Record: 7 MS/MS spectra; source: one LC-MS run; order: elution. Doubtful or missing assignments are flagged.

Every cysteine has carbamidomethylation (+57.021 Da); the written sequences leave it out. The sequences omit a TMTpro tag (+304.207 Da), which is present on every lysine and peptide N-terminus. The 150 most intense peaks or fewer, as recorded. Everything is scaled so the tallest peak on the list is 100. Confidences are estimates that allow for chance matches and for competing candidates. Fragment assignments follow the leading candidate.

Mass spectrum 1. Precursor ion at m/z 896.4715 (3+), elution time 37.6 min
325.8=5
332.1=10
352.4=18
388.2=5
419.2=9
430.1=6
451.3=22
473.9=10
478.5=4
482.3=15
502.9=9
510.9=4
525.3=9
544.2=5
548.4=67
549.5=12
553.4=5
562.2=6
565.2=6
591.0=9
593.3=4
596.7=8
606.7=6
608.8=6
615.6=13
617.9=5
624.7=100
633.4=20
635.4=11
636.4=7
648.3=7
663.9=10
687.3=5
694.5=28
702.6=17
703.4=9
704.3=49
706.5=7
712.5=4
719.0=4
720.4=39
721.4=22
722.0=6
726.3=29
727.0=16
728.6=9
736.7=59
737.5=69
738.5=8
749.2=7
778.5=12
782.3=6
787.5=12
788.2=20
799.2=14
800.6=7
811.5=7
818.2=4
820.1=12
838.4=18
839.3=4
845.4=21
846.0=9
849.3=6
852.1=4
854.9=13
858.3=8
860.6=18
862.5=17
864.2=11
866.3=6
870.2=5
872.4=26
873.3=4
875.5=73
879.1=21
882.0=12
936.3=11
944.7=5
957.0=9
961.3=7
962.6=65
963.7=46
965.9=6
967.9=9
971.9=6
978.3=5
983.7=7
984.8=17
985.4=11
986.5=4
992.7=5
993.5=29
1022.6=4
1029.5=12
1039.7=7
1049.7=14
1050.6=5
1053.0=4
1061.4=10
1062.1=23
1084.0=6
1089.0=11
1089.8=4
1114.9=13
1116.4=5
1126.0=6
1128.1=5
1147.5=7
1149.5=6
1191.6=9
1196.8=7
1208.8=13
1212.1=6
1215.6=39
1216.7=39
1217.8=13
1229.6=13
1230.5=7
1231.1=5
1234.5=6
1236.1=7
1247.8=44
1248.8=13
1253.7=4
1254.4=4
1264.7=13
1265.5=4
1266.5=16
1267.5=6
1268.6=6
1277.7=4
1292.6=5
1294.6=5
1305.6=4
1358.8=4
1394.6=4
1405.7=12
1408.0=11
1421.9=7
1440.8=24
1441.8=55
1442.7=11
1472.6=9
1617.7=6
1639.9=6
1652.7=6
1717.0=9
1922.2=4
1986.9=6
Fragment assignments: 451.3 = y1, 548.4 = y2, 635.4 = y3, 962.6 = y6, 1049.7 = y7, 525.3 = y7(2+), 1247.8 = y9, 624.7 = y9(2+), 787.5 = y12(2+), 852.1 = y13(2+), 936.3 = y15(2+), 984.8 = y16(2+), 633.4 = b4, 720.4 = b5, 985.4 = b8, 1215.6 = b10, 1440.8 = b12, 820.1 = b14(2+), 1229.6 = y9-18, 778.5 = y12-18(2+), 736.7 = y11(2+) or y4, 549.5 = y2 iso1, 721.4 = b5 iso1, 963.7 = y6 iso1, 986.5 = b8 iso1, 1050.6 = y7 iso1, 1230.5 = y9-18 iso1, 1248.8 = y9 iso1
Possible sequences:
#1 EGAASPAPETPQPTSPETSPK, probability 0.99
Theoretical neutral mass: 2686.3947 Da
Protein: Coiled-coil domain-containing protein 9 (CCDC9, Q9Y3X0)
Neutral mass: 2686.393 Da

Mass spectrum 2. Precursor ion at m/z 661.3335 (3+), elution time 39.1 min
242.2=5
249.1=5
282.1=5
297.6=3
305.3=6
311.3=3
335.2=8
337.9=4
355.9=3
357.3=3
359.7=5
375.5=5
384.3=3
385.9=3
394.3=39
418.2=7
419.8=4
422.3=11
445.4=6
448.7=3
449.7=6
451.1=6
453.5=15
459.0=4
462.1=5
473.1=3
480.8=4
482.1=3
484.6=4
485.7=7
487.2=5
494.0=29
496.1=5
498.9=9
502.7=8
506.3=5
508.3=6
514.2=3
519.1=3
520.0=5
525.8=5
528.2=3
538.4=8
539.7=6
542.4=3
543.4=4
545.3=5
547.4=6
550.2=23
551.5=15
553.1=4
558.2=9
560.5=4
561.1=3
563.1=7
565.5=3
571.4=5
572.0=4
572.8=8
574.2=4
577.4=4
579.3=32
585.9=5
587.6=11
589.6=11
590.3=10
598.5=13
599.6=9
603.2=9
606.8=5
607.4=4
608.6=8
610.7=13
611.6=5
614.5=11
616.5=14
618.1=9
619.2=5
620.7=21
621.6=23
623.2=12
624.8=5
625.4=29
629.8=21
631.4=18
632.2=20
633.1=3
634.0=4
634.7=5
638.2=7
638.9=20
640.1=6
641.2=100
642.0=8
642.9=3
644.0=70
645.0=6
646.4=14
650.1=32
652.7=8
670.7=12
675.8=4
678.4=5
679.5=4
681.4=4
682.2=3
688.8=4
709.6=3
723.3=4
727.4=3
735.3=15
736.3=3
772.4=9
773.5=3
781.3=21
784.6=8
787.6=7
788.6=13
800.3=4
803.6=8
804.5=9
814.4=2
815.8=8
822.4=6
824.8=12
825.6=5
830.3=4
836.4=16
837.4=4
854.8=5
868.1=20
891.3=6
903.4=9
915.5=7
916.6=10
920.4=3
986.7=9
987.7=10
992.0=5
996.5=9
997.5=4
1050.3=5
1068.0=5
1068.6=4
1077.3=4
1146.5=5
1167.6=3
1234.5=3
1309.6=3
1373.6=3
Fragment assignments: 335.2 = y2, 422.3 = y3, 550.2 = y4, 678.4 = y5, 735.3 = y6, 836.4 = y7, 996.5 = y8, 498.9 = y8(2+), 598.5 = y10(2+), 787.6 = b4, 394.3 = b4(2+), 915.5 = b5, 986.7 = b6, 1146.5 = b7, 652.7 = b9(2+), 781.3 = b11(2+), 824.8 = b12(2+), 644.0 = b9-18(2+), 736.3 = y6 iso1, 837.4 = y7 iso1, 997.5 = y8 iso1
Possible sequences:
#1 LQQLQACTGQQSCR, probability 0.90
Theoretical neutral mass: 1980.9794 Da
Protein: Protein HEXIM2 (HEXIM2, Q96MH2)
Neutral mass: 1980.979 Da

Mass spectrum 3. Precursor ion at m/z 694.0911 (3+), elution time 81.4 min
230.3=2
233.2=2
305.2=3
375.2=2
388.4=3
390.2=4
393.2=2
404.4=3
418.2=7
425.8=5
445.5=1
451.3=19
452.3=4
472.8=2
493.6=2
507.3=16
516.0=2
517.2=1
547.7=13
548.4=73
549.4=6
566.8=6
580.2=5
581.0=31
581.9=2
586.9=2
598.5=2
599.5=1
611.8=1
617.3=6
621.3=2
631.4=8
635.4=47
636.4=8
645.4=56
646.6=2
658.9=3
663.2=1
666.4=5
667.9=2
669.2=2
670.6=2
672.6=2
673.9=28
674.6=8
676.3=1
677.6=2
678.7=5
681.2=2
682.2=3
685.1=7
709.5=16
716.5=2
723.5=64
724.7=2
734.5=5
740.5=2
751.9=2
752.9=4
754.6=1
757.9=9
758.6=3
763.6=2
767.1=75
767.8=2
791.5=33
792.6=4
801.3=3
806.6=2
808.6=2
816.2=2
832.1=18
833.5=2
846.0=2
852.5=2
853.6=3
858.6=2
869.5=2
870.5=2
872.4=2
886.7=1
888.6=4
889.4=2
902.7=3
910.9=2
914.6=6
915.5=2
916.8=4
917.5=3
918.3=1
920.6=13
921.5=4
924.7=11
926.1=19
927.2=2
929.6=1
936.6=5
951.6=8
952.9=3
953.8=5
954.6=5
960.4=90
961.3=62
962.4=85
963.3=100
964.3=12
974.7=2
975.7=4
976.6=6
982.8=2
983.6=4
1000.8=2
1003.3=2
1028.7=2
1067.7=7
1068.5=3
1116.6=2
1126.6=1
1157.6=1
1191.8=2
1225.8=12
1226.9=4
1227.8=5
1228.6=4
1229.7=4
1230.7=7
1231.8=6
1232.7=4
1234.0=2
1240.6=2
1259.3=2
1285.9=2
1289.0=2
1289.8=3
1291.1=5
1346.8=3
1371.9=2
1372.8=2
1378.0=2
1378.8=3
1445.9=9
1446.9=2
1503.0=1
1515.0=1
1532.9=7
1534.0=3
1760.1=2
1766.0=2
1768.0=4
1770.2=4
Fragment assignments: 451.3 = y1, 548.4 = y2, 635.4 = y3, 734.5 = y4, 791.5 = y5, 920.6 = y6, 1067.7 = y7, 1230.7 = y8, 832.1 = y9(2+), 425.8 = b2(2+), 507.3 = b3(2+), 581.0 = b4(2+), 1289.8 = b5, 645.4 = b5(2+), 1346.8 = b6, 673.9 = b6(2+), 1445.9 = b7, 723.5 = b7(2+), 1532.9 = b8, 767.1 = b8(2+), 757.9 = b8-18(2+), 390.2 = a1, 452.3 = y1 iso1, 549.4 = y2 iso1, 636.4 = y3 iso1, 792.6 = y5 iso1, 921.5 = y6 iso1, 1068.5 = y7 iso1, 1231.8 = y8 iso1, 1446.9 = b7 iso1, 1534.0 = b8 iso1
Possible sequences:
#1 IKYFEGVSPK, probability 0.99
Theoretical neutral mass: 2079.2550 Da
Protein: DNA-dependent protein kinase catalytic subunit (PRKDC, P78527)
Neutral mass: 2079.251 Da

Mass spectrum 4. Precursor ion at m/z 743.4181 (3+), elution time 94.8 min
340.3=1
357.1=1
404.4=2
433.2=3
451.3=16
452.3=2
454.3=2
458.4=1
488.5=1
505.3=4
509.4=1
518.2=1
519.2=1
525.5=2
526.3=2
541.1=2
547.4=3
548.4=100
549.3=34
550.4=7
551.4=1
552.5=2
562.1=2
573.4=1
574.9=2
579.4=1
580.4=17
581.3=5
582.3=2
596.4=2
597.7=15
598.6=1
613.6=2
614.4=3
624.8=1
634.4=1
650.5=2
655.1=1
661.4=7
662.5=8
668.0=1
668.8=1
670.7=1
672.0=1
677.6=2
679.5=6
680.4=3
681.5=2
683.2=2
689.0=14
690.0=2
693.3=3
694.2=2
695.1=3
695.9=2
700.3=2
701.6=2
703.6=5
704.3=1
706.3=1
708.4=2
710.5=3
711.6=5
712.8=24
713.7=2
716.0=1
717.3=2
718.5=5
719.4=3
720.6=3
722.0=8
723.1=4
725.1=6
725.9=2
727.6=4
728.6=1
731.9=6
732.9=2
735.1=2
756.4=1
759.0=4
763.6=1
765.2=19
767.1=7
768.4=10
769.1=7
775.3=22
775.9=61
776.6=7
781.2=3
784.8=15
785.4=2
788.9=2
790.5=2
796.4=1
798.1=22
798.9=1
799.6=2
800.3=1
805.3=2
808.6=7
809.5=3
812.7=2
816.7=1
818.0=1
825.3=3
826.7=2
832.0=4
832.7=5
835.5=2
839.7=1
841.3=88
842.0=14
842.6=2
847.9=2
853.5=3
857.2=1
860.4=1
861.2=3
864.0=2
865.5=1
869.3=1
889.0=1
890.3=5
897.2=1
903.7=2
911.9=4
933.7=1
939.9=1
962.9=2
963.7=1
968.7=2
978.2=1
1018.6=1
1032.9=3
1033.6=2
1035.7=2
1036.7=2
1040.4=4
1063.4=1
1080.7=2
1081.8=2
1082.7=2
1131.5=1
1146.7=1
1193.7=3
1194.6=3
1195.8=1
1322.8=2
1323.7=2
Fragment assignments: 451.3 = y1, 548.4 = y2, 661.4 = y3, 718.5 = y4, 404.4 = b1, 1080.7 = b7, 1193.7 = b8, 597.7 = b8(2+), 712.8 = b10(2+), 784.8 = b12(2+), 841.3 = b13(2+), 775.3 = y12(2+) or b12-18(2+), 452.3 = y1 iso1, 549.3 = y2 iso1, 1081.8 = b7 iso1
Possible sequences:
#1 VFEGQTNIETSGLPK, probability 0.99
Theoretical neutral mass: 2227.2345 Da
Protein: SH3 domain-containing protein 19 (SH3D19, Q5HYK7)
Neutral mass: 2227.232 Da

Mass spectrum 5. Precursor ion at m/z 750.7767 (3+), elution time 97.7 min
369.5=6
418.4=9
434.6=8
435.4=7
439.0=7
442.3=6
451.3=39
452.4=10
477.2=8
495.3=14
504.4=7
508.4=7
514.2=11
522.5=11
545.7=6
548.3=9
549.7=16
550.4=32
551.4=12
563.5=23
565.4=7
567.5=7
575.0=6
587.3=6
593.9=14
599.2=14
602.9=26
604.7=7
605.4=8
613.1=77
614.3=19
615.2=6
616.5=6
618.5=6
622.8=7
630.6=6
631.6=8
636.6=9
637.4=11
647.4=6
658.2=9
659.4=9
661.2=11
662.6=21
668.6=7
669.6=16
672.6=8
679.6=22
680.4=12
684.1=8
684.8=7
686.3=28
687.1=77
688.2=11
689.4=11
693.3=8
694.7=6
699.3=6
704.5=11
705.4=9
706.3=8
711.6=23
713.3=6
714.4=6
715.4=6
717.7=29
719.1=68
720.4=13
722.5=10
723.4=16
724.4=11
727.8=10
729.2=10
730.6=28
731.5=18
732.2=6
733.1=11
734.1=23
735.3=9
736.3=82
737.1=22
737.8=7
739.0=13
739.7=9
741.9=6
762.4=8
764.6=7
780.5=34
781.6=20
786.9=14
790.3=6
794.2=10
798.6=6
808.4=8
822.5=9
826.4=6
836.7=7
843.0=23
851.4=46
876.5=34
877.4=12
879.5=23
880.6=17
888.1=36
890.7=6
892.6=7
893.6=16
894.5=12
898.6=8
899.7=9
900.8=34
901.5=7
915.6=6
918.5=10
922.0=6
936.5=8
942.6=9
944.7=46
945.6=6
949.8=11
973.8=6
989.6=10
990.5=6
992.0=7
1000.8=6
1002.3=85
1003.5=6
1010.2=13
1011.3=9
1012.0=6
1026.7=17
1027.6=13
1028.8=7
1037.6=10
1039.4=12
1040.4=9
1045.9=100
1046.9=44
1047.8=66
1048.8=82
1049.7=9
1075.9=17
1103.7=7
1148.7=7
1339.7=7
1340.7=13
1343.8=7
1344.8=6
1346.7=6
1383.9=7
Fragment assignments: 451.3 = y1, 550.4 = y2, 679.6 = y3, 780.5 = y4, 879.5 = y5, 1026.7 = y6, 514.2 = y6(2+), 613.1 = b5(2+), 686.3 = b6(2+), 736.3 = b7(2+), 851.4 = b9(2+), 900.8 = b10(2+), 563.5 = y7(2+) or b4(2+), 452.4 = y1 iso1, 551.4 = y2 iso1, 680.4 = y3 iso1, 781.6 = y4 iso1, 880.6 = y5 iso1, 1027.6 = y6 iso1
Possible sequences:
#1 KMPCVFVTEVK, probability 0.99
Theoretical neutral mass: 2249.3098 Da
Protein: RNA ligase 1 (RLIG1, Q8N999)
Neutral mass: 2249.308 Da

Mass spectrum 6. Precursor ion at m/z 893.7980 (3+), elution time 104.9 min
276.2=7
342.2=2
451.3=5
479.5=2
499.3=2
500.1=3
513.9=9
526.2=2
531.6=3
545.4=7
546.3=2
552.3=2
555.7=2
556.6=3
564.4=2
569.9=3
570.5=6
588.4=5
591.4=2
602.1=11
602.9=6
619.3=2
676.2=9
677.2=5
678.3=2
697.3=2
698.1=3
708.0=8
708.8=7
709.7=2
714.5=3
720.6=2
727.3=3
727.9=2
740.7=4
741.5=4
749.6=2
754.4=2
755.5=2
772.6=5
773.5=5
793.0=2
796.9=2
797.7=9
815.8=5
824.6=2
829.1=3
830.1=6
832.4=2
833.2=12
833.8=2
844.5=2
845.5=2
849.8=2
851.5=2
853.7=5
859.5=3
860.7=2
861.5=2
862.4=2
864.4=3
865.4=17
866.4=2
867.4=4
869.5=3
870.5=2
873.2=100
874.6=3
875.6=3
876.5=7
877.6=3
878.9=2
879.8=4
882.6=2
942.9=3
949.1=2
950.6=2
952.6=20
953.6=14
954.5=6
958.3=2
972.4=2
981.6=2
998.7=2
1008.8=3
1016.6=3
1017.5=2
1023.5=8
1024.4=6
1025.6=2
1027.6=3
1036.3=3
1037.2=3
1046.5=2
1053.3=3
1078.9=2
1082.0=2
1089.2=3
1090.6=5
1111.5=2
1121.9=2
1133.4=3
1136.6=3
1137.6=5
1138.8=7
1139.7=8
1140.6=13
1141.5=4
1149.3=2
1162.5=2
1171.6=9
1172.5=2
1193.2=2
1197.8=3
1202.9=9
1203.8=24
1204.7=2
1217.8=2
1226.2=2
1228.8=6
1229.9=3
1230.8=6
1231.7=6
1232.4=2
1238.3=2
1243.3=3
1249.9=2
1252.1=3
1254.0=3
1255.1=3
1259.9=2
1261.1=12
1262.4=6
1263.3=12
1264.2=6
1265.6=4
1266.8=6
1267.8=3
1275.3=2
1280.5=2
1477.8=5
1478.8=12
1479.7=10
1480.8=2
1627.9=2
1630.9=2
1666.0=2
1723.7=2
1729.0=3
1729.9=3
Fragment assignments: 276.2 = y2, 952.6 = y8, 1023.5 = y9, 1265.6 = y11, 1477.8 = y13, 869.5 = y15(2+), 714.5 = b4, 602.1 = b8(2+), 708.0 = b10(2+), 772.6 = b11(2+), 829.1 = b12(2+), 1202.9 = b19(2+) or b8, 953.6 = y8 iso1, 1024.4 = y9 iso1
Possible sequences:
#1 GRPVPMM(ox)IPDELAPTYSLDTR, probability 0.65
#2 GRPVPM(ox)MIPDELAPTYSLDTR, probability 0.25
Protein: Echinoderm microtubule-associated protein-like 2 (EML2, O95834)
Neutral mass: 2678.372 Da

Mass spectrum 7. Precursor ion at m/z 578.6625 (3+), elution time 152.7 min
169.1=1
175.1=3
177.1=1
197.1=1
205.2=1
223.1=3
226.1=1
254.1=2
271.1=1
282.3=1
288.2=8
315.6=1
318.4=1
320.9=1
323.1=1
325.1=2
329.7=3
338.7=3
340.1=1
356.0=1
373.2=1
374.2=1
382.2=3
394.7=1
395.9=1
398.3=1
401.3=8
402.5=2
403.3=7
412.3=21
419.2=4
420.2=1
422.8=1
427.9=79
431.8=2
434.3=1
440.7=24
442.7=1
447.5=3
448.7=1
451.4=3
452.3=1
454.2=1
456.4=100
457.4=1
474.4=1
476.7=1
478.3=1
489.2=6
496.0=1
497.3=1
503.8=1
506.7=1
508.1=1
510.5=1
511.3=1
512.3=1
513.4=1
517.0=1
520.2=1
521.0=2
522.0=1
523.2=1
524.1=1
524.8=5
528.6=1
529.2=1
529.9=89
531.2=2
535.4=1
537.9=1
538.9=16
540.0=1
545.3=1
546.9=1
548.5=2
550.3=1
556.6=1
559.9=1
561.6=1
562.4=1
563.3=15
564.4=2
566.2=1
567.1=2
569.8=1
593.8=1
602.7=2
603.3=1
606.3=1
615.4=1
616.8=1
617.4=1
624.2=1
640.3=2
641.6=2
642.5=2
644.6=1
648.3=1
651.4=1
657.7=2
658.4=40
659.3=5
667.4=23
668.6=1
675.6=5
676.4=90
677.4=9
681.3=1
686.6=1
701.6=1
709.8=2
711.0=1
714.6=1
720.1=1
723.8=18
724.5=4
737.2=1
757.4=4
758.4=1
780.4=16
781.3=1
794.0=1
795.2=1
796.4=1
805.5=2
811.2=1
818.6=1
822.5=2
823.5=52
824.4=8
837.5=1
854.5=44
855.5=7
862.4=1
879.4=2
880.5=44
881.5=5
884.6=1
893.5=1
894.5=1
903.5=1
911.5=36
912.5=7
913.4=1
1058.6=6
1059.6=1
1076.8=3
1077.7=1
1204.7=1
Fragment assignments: 175.1 = y1, 288.2 = y2, 401.3 = y3, 658.4 = y5, 329.7 = y5(2+), 757.4 = y6, 854.5 = y7, 427.9 = y7(2+), 911.5 = y8, 456.4 = y8(2+), 529.9 = y9(2+), 563.3 = b2, 676.4 = b3, 823.5 = b4, 412.3 = b4(2+), 880.5 = b5, 440.7 = b5(2+), 489.2 = b6(2+), 538.9 = b7(2+), 667.4 = b9(2+), 723.8 = b10(2+), 780.4 = b11(2+), 447.5 = y8-18(2+), 564.4 = b2 iso1, 659.3 = y5 iso1, 677.4 = b3 iso1, 758.4 = y6 iso1, 824.4 = b4 iso1, 855.5 = y7 iso1, 881.5 = b5 iso1, 912.5 = y8 iso1
Possible sequences:
#1 EEIFGPVQEILR, probability 0.99
Theoretical neutral mass: 1732.9684 Da
Protein: Retinal dehydrogenase 2 (ALDH1A2, O94788)
Neutral mass: 1732.966 Da

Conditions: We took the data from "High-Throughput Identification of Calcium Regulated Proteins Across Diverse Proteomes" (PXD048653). Species: Homo sapiens. HEK293T lysate mixed with EGTA, CaCl2, MgCl2 or both, heated 42-62 °C, soluble fraction collected; reduced, alkylated, SP3 cleanup, LysC/trypsin digestion, TMTpro labelling, fractionation; Orbitrap Eclipse LC-MS/MS. Proteins were cut into peptides with trypsin. The peptide ions were fragmented by CID; the mass spectrometer was Orbitrap Eclipse. Fragments were measured at unit resolution, so match them within 0.5 m/z.